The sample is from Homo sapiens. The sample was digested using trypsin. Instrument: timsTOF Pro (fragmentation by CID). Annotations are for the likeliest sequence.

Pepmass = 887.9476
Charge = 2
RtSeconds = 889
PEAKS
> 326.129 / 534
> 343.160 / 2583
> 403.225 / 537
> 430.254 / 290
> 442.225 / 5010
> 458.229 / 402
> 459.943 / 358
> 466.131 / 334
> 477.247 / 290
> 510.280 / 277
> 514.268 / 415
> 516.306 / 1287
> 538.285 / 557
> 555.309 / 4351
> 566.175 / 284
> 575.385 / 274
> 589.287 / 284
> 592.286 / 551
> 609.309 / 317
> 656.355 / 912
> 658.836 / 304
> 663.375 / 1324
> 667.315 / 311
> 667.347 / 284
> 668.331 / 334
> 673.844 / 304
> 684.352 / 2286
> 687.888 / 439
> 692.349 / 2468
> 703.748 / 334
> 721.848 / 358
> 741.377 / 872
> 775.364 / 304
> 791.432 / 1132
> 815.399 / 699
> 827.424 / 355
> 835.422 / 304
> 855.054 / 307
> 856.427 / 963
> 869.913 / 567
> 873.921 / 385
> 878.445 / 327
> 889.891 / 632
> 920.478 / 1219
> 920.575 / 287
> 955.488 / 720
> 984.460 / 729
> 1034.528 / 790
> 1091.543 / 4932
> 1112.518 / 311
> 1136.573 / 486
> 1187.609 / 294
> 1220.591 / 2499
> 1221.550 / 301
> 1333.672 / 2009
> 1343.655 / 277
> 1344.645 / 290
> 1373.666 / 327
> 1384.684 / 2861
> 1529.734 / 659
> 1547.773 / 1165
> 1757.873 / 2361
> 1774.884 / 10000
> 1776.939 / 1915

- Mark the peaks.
  precursor = 1774.884; b4 = 442.225; y10 = 1091.543; b5 = 555.309; b3 = 343.160; y11 = 1220.591; b6 = 684.352; y12 = 1333.672; y6 = 663.375; y5 = 516.306; y8 = 920.478; y14 = 1547.773; y7 = 791.432; a6 = 656.355; b7 = 741.377; y9 = 1034.528; b9 = 984.460; y14-H2O = 1529.734; b5-NH3 = 538.285; y4 = 403.225; b3-NH3 = 326.129; b10 = 1112.518; y12-NH3^2+ = 658.836; y12^2+ = 667.347

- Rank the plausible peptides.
  NIDVLEGNEQFINAAK
Confidence: 99%

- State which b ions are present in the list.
  b3, b4, b5, b6, b7, b9 and b10.

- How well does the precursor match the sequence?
  Calculated m/z 887.9521 implies an error of -5.1 ppm.

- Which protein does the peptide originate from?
  Trypsin (P00761, Sus scrofa), residues 62 to 77.

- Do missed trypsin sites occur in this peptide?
  None present.